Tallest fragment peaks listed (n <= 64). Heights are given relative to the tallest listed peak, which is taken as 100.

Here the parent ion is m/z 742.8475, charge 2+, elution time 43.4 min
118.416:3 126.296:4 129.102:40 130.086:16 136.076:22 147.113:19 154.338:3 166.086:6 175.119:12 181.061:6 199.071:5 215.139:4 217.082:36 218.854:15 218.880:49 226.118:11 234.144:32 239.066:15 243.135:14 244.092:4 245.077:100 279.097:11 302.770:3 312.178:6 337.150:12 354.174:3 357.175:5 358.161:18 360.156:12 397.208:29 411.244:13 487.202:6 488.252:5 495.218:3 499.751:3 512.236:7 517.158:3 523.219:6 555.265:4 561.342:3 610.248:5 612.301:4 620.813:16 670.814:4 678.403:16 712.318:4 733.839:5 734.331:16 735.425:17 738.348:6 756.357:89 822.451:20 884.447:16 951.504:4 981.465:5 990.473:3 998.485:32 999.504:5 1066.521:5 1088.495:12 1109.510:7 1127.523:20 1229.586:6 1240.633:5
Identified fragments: 129.102 (y1-H2O); 130.086 (y1-NH3); 136.076 (Y immonium); 147.113 (y1); 215.139 (EL-CO internal); 217.082 (a2); 234.144 (y2); 243.135 (EL internal); 244.092 (EN internal); 245.077 (b2); 279.097 (DY internal); 357.175 (LEN internal); 358.161 (b3); 360.156 (PFD internal); 397.208 (y3); 487.202 (b4); 488.252 (KPFD internal); 499.751 (y8^2); 512.236 (y4); 523.219 (PFDY internal); 555.265 (y9-H2O^2); 610.248 (PFDYS internal); 612.301 (y10-NH3^2); 620.813 (y10^2); 712.318 (b6-NH3); 733.839 (parent-H2O^2); 734.331 (parent-NH3^2); 738.348 (y6-H2O); 756.357 (y6); 884.447 (y7); 981.465 (y8-NH3); 998.485 (y8); 1088.495 (b9); 1127.523 (y9); 1240.633 (y10)
Peptide call: DELENKPFDYSK 99%
PTMs: none | Mass error: -1.8 ppm | Share of listed intensity explained: 70% | Bonds covered: 9 of 11 | From protein: MICOS complex subunit Mic60 (Mitofilin, P91928) | Protein positions: 659-670 | Protein's organism: Drosophila melanogaster | Precursor neutral mass: 1483.680 Da | Order not shown by the fragments: D1-E2, P7-F8

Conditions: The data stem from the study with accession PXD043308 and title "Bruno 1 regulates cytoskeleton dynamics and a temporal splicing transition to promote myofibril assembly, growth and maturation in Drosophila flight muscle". Sample source (organism): Drosophila melanogaster. Sample details: material: flight muscle. Proteolysis: trypsin. Recorded with HCD fragmentation (instrument: Q Exactive HF).